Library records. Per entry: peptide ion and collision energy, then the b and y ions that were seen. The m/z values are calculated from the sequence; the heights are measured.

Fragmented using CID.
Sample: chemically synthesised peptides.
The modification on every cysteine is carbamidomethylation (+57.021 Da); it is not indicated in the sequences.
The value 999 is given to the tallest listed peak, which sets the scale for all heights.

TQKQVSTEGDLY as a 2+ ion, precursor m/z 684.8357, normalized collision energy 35
230.114 Th, 90 [b2]
295.165 Th, 180 [y2]
358.208 Th, 40 [b3]
387.211 Th, 20 [b7²⁺]
410.192 Th, 10 [y3]
451.733 Th, 10 [b8²⁺]
467.214 Th, 60 [y4]
480.243 Th, 30 [b9²⁺]
486.267 Th, 140 [b4]
537.757 Th, 420 [b10²⁺]
570.283 Th, 10 [y10²⁺]
585.336 Th, 999 [b5]
594.299 Th, 549 [b11²⁺]
596.256 Th, 140 [y5]
634.312 Th, 20 [y11²⁺]
672.367 Th, 130 [b6]
697.304 Th, 110 [y6]
773.415 Th, 120 [b7]
784.336 Th, 500 [y7]
883.404 Th, 90 [y8]
902.458 Th, 220 [b8]
959.479 Th, 60 [b9]
1011.463 Th, 80 [y9]
1074.506 Th, 310 [b10]
1139.558 Th, 240 [y10]
1187.590 Th, 40 [b11]

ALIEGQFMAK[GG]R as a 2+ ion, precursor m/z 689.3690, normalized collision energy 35
298.213 Th, 130 [b3]
383.705 Th, 30 [y5²⁺]
417.257 Th, 320 [y2]
427.255 Th, 250 [b4]
447.734 Th, 10 [y6²⁺]
476.245 Th, 110 [y7²⁺]
484.277 Th, 50 [b5]
488.294 Th, 559 [y3]
540.766 Th, 270 [y8²⁺]
597.308 Th, 999 [y9²⁺]
602.313 Th, 30 [b10²⁺]
612.335 Th, 130 [b6]
619.334 Th, 539 [y4]
653.850 Th, 190 [y10²⁺]
759.404 Th, 140 [b7]
766.403 Th, 619 [y5]
890.444 Th, 130 [b8]
894.461 Th, 230 [y6]
951.483 Th, 839 [y7]
961.481 Th, 80 [b9]
1080.526 Th, 509 [y8]
1193.609 Th, 90 [y9]
1203.619 Th, 170 [b10]

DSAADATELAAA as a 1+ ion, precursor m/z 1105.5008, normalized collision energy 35
575.304 Th, 30 [y6]
632.252 Th, 20 [b7]
646.341 Th, 10 [y7]
761.368 Th, 50 [y8]
832.405 Th, 40 [y9]
874.379 Th, 250 [b9]
903.442 Th, 40 [y10]
945.416 Th, 659 [b10]
1016.453 Th, 999 [b11]

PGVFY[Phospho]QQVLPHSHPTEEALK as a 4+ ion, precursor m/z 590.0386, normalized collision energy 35
254.150 Th, 40 [b3]
260.197 Th, 30 [y2]
295.163 Th, 10 [y5²⁺]
331.234 Th, 70 [y3]
337.842 Th, 30 [y9³⁺]
345.687 Th, 20 [y6²⁺]
383.528 Th, 50 [y10³⁺]
394.213 Th, 360 [y7²⁺]
401.218 Th, 120 [b4]
415.879 Th, 220 [y11³⁺]
453.574 Th, 160 [y12³⁺]
460.277 Th, 80 [y4]
462.743 Th, 30 [y8²⁺]
486.596 Th, 140 [y13³⁺]
506.259 Th, 50 [y9²⁺]
524.245 Th, 50 [b13³⁺]
529.283 Th, 70 [y14³⁺]
571.969 Th, 460 [y15³⁺]
574.788 Th, 250 [y10²⁺]
623.315 Th, 999 [y11²⁺]
633.293 Th, 20 [b16³⁺]
644.248 Th, 120 [b5]
652.979 Th, 70 [y16³⁺]
676.307 Th, 100 [b17³⁺]
679.857 Th, 460 [y12²⁺]
690.367 Th, 50 [y6]
699.986 Th, 120 [b18³⁺]
702.001 Th, 190 [y17³⁺]
717.334 Th, 30 [b12²⁺]
729.391 Th, 659 [y13²⁺]
735.024 Th, 90 [y18³⁺]
737.681 Th, 30 [b19³⁺]
754.031 Th, 110 [y19³⁺]
772.307 Th, 190 [b6]
785.864 Th, 340 [b13²⁺]
787.420 Th, 130 [y7]
793.420 Th, 200 [y14²⁺]
834.390 Th, 60 [b14²⁺]
857.450 Th, 60 [y15²⁺]
900.365 Th, 320 [b7]
924.479 Th, 40 [y8]
949.435 Th, 10 [b16²⁺]
978.964 Th, 20 [y16²⁺]
999.434 Th, 310 [b8]
1011.511 Th, 50 [y9]
1013.957 Th, 20 [b17²⁺]
1049.475 Th, 20 [b18²⁺]
1052.499 Th, 10 [y17²⁺]
1112.518 Th, 40 [b9]

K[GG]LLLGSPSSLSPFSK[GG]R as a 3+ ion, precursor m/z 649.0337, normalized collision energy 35
326.182 Th, 10 [y4²⁺]
356.229 Th, 90 [b2]
374.709 Th, 440 [y5²⁺]
412.255 Th, 10 [b7²⁺]
417.257 Th, 30 [y2]
418.225 Th, 170 [y6²⁺]
455.771 Th, 20 [b8²⁺]
469.313 Th, 140 [b3]
474.767 Th, 30 [y7²⁺]
499.287 Th, 40 [b9²⁺]
504.289 Th, 100 [y3]
518.283 Th, 40 [y8²⁺]
555.830 Th, 50 [b10²⁺]
561.799 Th, 10 [y9²⁺]
582.397 Th, 150 [b4]
599.346 Th, 340 [b11²⁺]
610.325 Th, 180 [y10²⁺]
639.419 Th, 50 [b5]
651.357 Th, 10 [y4]
682.352 Th, 140 [y12²⁺]
721.406 Th, 20 [b13²⁺]
726.451 Th, 160 [b6]
738.894 Th, 210 [y13²⁺]
748.410 Th, 999 [y5]
795.436 Th, 160 [y14²⁺]
835.442 Th, 390 [y6]
851.978 Th, 20 [y15²⁺]
885.991 Th, 40 [b15²⁺]
910.536 Th, 40 [b8]
948.526 Th, 40 [y7]
997.568 Th, 60 [b9]
1035.558 Th, 20 [y8]
1110.652 Th, 70 [b10]
1197.684 Th, 90 [b11]

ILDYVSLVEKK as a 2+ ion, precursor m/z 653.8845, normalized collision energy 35
227.175 Th, 110 [b2]
275.208 Th, 170 [y2]
342.202 Th, 240 [b3]
352.221 Th, 90 [y6²⁺]
404.250 Th, 40 [y3]
483.287 Th, 120 [y8²⁺]
503.319 Th, 160 [y4]
505.266 Th, 120 [b4]
540.800 Th, 589 [y9²⁺]
580.832 Th, 100 [b10²⁺]
597.342 Th, 689 [y10²⁺]
604.334 Th, 310 [b5]
616.403 Th, 310 [y5]
691.366 Th, 40 [b6]
703.435 Th, 669 [y6]
802.503 Th, 500 [y7]
804.450 Th, 50 [b7]
903.519 Th, 50 [b8]
965.567 Th, 370 [y8]
1032.561 Th, 120 [b9]
1080.594 Th, 999 [y9]
1160.656 Th, 40 [b10]
1193.678 Th, 70 [y10]

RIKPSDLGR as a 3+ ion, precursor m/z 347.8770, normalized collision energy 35
116.574 Th, 47 [y2²⁺]
173.116 Th, 47 [y3²⁺]
175.119 Th, 375 [y1]
199.647 Th, 31 [b3²⁺]
230.629 Th, 31 [y4²⁺]
232.140 Th, 500 [y2]
248.174 Th, 406 [b4²⁺]
270.192 Th, 531 [b2]
274.145 Th, 31 [y5²⁺]
291.690 Th, 156 [b5²⁺]
322.672 Th, 999 [y6²⁺]
345.224 Th, 47 [y3]
386.719 Th, 62 [y7²⁺]
398.287 Th, 905 [b3]
405.745 Th, 125 [b7²⁺]
434.256 Th, 78 [b8²⁺]
443.261 Th, 265 [y8²⁺]
460.251 Th, 546 [y4]
495.340 Th, 94 [b4]
547.283 Th, 421 [y5]
582.372 Th, 62 [b5]
644.336 Th, 219 [y6]

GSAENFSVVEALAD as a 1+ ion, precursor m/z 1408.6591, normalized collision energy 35
606.252 Th, 50 [b6]
617.314 Th, 20 [y6]
693.284 Th, 20 [b7]
716.383 Th, 10 [y7]
792.352 Th, 90 [b8]
803.415 Th, 20 [y8]
891.421 Th, 130 [b9]
950.483 Th, 10 [y9]
1020.463 Th, 110 [b10]
1064.526 Th, 10 [y10]
1091.500 Th, 450 [b11]
1204.584 Th, 999 [b12]
1275.622 Th, 979 [b13]
1351.638 Th, 10 [y13]

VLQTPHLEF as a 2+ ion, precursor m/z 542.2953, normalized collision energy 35
166.086 Th, 70 [y1]
213.160 Th, 300 [b2]
295.129 Th, 20 [y2]
341.218 Th, 210 [b3]
395.235 Th, 20 [b7²⁺]
408.213 Th, 20 [y3]
436.219 Th, 549 [y7²⁺]
442.266 Th, 170 [b4]
459.756 Th, 260 [b8²⁺]
492.761 Th, 160 [y8²⁺]
545.272 Th, 20 [y4]
642.325 Th, 350 [y5]
676.378 Th, 30 [b6]
743.372 Th, 729 [y6]
789.462 Th, 50 [b7]
871.431 Th, 999 [y7]
918.504 Th, 200 [b8]
984.515 Th, 40 [y8]

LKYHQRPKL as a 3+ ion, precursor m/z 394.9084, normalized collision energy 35
132.102 Th, 20 [y1]
242.186 Th, 80 [b2]
271.658 Th, 10 [b4²⁺]
321.208 Th, 40 [y5²⁺]
357.250 Th, 130 [y3]
389.738 Th, 110 [y6²⁺]
405.250 Th, 70 [b3]
413.738 Th, 30 [b6²⁺]
462.264 Th, 130 [b7²⁺]
471.269 Th, 999 [y7²⁺]
513.351 Th, 30 [y4]
526.312 Th, 180 [b8²⁺]
535.317 Th, 649 [y8²⁺]
542.309 Th, 20 [b4]
641.409 Th, 90 [y5]

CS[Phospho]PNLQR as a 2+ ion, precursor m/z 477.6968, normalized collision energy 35
175.119 Th, 709 [y1]
265.656 Th, 20 [y4²⁺]
303.178 Th, 470 [y2]
314.182 Th, 120 [y5²⁺]
328.036 Th, 390 [b2]
397.681 Th, 50 [y6²⁺]
416.262 Th, 200 [y3]
425.089 Th, 30 [b3]
530.305 Th, 70 [y4]
539.132 Th, 80 [b4]
627.357 Th, 999 [y5]
652.216 Th, 130 [b5]
780.275 Th, 340 [b6]
794.356 Th, 40 [y6]

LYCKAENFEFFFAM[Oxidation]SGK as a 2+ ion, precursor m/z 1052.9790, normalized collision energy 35
437.185 Th, 190 [b3]
438.202 Th, 140 [y4]
509.239 Th, 230 [y5]
513.739 Th, 10 [b8²⁺]
565.280 Th, 90 [b4]
636.317 Th, 230 [b5]
656.307 Th, 350 [y6]
765.360 Th, 400 [b6]
770.842 Th, 20 [y13²⁺]
803.376 Th, 500 [y7]
834.382 Th, 150 [b13²⁺]
879.403 Th, 260 [b7]
907.899 Th, 20 [b14²⁺]
914.905 Th, 999 [y15²⁺]
950.444 Th, 569 [y8]
951.415 Th, 250 [b15²⁺]
979.926 Th, 70 [b16²⁺]
996.437 Th, 170 [y16²⁺]
1026.471 Th, 320 [b8]
1079.487 Th, 440 [y9]
1155.514 Th, 260 [b9]
1226.555 Th, 410 [y10]
1302.582 Th, 220 [b10]
1340.598 Th, 529 [y11]
1449.651 Th, 320 [b11]
1469.641 Th, 500 [y12]
1540.678 Th, 679 [y13]
1596.719 Th, 230 [b12]
1667.756 Th, 150 [b13]
1668.773 Th, 220 [y14]
1814.792 Th, 110 [b14]
1828.803 Th, 30 [y15]
1901.824 Th, 30 [b15]
1958.845 Th, 10 [b16]